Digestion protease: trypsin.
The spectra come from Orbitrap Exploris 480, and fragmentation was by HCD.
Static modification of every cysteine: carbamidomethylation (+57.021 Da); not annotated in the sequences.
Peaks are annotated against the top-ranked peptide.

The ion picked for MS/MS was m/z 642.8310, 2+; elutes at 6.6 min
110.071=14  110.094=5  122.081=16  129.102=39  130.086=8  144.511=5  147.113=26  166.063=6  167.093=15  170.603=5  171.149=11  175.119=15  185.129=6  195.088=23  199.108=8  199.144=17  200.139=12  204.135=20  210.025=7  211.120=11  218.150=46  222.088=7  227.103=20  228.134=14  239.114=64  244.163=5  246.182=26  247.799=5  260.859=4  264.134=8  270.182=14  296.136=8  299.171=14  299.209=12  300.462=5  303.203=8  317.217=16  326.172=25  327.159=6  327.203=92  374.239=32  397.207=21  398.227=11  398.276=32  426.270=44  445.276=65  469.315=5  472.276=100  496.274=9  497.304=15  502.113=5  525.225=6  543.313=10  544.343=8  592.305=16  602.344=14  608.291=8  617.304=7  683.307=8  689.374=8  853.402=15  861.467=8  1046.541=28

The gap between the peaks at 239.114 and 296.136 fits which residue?
The distance between the peaks is 57.022, which fits the residue mass of glycine (G), 57.021.

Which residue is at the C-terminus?
Lysine [K].

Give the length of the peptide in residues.
13 residues.

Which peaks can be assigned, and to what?
110.071	immonium H
129.102	y1-H2O
130.086	y1-NH3
147.113	y1
204.135	y2
211.120	a2
239.114	b2
296.136	b3
303.203	y3
592.305	y12²⁺
602.344	y6
683.307	b7
689.374	y7
861.467	y9
1046.541	y11

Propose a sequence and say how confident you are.
THGQTASPTTVGK [99%]

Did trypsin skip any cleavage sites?
No missed cleavages.

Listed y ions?
y1, y2, y3, y6, y7, y9, y11 and y12.

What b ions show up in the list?
b2, b3 and b7.

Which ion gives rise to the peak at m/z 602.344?
mz=602.344; ion=y6; description=the last 6 residues (PTTVGK), charge 1+